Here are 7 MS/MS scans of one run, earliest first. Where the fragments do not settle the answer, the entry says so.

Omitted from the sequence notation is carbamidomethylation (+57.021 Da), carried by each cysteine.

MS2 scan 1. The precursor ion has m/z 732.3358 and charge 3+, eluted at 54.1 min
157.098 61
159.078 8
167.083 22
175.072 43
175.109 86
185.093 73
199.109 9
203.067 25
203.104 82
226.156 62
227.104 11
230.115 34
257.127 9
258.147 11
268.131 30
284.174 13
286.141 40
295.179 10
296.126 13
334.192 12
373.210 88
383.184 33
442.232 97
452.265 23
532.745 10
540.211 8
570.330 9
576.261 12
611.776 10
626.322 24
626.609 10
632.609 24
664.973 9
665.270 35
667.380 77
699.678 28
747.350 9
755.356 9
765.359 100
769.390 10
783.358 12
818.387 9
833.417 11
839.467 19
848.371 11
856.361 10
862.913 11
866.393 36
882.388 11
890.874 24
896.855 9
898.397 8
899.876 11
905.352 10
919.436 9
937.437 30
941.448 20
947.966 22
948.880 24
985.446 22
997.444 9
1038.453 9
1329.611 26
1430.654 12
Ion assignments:
373.210,y3 +PEK
540.211,y4 +S(+79.97)
765.359,y6 +PK
383.184,y6++
866.393,y7 +T
937.437,y8 +A
818.387,y16++
882.388,y17++ +Q
664.973,y19+++ +TQ
203.104,b2 +TT
1329.611,b14
1430.654,b15 +T
258.147,y2-H2O
442.232,y4-H3PO4
570.330,y5-H3PO4
667.380,y6-H3PO4
747.350,y6-H2O
334.192,y6-H3PO4++
839.467,y8-H3PO4
919.436,y8-H2O
769.390,y16-H3PO4++
833.417,y17-H3PO4++
947.966,y19-H3PO4++
185.093,b2-H2O
286.141,b3-H2O
755.356,b16-H2O++
862.913,b18-H3PO4++
175.109,a2
699.678,precursor-H3PO4+++
159.078,int. AS
175.072,int. SS
199.109,int. TP
226.156,int. PK
227.104,int. PE
230.115,int. TQ
257.127,int. QQ
Ranking:
* TTTQQAHASSSSAATPKS(+79.97)PEK (probable, 90%)
Elemental formula: C86H144N27O38P
Order not fixed by the main ion series: T3-Q4, A6-A13, P16-K17, P19-K21

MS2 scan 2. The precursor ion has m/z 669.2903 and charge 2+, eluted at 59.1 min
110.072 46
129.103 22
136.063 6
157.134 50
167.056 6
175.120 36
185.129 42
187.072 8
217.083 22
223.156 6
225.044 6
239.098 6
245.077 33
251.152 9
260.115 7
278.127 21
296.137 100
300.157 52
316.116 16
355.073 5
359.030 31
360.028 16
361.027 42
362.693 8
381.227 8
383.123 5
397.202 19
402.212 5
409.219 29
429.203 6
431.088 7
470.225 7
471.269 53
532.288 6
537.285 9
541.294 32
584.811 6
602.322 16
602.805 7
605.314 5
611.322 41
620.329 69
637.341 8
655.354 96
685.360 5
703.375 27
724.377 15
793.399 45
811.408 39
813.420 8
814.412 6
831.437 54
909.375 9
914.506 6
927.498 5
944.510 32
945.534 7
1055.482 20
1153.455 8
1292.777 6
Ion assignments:
175.120,y1 +R
471.269,y4 +PAQ
655.354,y6 +PS
1153.455,y10
185.129,b2 +LA
300.157,b3 +D
429.203,b4 +E
637.341,y6-H2O
724.377,y7-H3PO4
362.693,y7-H3PO4++
811.408,y8-H3PO4
1055.482,y10-H3PO4
157.134,a2
316.116,int. ADE
Ranking:
* LADESS(+79.97)PSPAQR (secure, 98%)
Elemental formula: C51H85N16O24P
Order not fixed by the main ion series: L1-A2, S5-S6, P7-S8, P9-Q11

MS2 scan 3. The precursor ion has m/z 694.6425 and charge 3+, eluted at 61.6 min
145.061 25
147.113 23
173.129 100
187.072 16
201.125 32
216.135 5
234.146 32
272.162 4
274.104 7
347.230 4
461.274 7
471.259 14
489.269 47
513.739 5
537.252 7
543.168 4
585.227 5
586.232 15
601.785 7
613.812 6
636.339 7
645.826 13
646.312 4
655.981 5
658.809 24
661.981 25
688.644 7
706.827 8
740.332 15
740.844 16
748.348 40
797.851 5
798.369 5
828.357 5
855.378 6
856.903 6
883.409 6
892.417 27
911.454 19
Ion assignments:
147.113,y1 +K
234.146,y2 +S
489.269,y5 +PGT
586.232,y10++
201.125,b2 +SL
272.162,b3 +A
911.454,b9
706.827,b13++
216.135,y2-H2O
471.259,y5-H2O
537.252,y10-H3PO4++
856.903,y16-H3PO4++
892.417,y17-H3PO4++
748.348,b14-H3PO4++
173.129,a2
661.981,precursor-H3PO4+++
688.644,precursor-H2O+++
Ranking:
* SLAAEAPRDDRDDT(+79.97)PGTSK (probable, 90%)
Elemental formula: C80H133N26O37P
Order not fixed by the main ion series: S1-L2, A4-D9, D10-D13, P15-T17

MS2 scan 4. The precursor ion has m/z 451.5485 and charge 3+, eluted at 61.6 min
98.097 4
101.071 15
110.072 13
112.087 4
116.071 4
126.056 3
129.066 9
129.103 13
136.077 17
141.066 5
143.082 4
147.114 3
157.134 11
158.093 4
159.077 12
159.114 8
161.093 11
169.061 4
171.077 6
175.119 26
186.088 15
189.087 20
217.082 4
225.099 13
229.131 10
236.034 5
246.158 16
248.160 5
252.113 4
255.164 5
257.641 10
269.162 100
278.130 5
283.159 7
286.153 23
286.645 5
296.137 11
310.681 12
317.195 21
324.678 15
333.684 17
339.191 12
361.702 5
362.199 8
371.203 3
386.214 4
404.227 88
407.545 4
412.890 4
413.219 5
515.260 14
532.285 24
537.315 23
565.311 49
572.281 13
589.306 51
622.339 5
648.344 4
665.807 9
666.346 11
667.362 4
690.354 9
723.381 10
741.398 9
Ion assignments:
175.119,y1 +R
246.158,y2 +A
317.195,y3 +A
404.227,y4 +S
532.285,y5 +Q
589.306,y6 +G
690.354,y7 +T
286.153,b2 +RE
158.093,y1-NH3
229.131,y2-NH3
386.214,y4-H2O
515.260,y5-NH3
257.641,y5-H2O++
572.281,y6-NH3
286.645,y6-NH3++
565.311,b5-H3PO4
283.159,b5-H3PO4++
333.684,b6-H3PO4++
723.381,b7-H3PO4
362.199,b7-H3PO4++
141.066,int. TG-H2O
143.082,int. AA
159.077,int. TG
186.088,int. GQ
101.071,immonium Q
112.087,immonium R-NH3
Ranking:
* REPS(+79.97)LTGQSAAR (secure, 99%)
Elemental formula: C51H90N19O22P
Order not fixed by the main ion series: R1-E2, P3-L5

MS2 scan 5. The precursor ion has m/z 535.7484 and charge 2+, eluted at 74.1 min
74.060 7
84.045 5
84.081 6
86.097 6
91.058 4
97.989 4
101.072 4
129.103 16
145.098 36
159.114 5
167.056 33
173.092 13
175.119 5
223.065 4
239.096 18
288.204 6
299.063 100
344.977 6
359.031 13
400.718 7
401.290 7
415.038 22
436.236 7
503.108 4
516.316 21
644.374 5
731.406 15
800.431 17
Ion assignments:
175.119,y1 +R
288.204,y2 +L
401.290,y3 +L
516.316,y4 +D
644.374,y5 +Q
731.406,y6 +S
173.092,b2 +TA
800.431,y7-H3PO4
400.718,y7-H3PO4++
436.236,y8-H3PO4++
74.060,a1
145.098,a2
84.045,immonium Q-NH3
86.097,immonium L/I
101.072,immonium Q
Ranking:
* TAS(+79.97)SQDLLR (probable, 95%)
Elemental formula: C40H72N13O19P
Order not fixed by the main ion series: T1-A2

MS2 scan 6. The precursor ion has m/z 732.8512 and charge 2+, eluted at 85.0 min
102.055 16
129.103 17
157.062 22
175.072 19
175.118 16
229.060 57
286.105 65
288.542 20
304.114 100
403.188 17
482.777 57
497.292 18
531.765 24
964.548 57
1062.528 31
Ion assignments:
1062.528,y10
531.765,y10++
175.072,b2 +SS
304.114,b3 +E
403.188,b4 +V
129.103,y1-H2O
964.548,y10-H3PO4
482.777,y10-H3PO4++
157.062,b2-H2O
286.105,b3-H2O
102.055,immonium E
Ranking:
* SSEVPPSIS(+79.97)PSGIK (uncertain, 40%)
* SSEVPPSISPS(+79.97)GIK (outside chance, 10%)
* SSEVPPS(+79.97)ISPSGIK (outside chance, 5%)
The doubt is over which residue is modified.

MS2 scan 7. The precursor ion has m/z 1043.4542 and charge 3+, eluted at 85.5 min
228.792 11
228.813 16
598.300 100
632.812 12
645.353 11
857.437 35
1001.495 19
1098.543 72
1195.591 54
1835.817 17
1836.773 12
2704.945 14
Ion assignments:
645.353,y5
857.437,y7 +PD
1001.495,y9 +GS
1098.543,y10 +P
1195.591,y11 +P
598.300,y11++
632.812,y12-H3PO4++
1835.817,b18-H3PO4
Ranking:
* KPVESAEESSATDYNSAS(+79.97)PPGSPDEEVLR (uncertain, 40%)
* KPVES(+79.97)AEESSATDYNSASPPGSPDEEVLR (outside chance, 5%)
The doubt is over which residue is modified.

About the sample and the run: The sample was prepared from Caenorhabditis elegans. The study asks how C. elegans encodes a learned salt concentration, and seeks neuronal targets of the kinase PKC-1. Neuron-specific proteins were biotinylated by pan-neuronal TurboID and enriched with streptavidin. Total and phosphopeptide profiles were then compared between pkc-1 loss-of-function mutants and worms expressing gain-of-function pkc-1 pan-neuronally, in triplicate. enzyme=trypsin. The peptide ions were fragmented by HCD; the mass spectrometer was Q Exactive HF.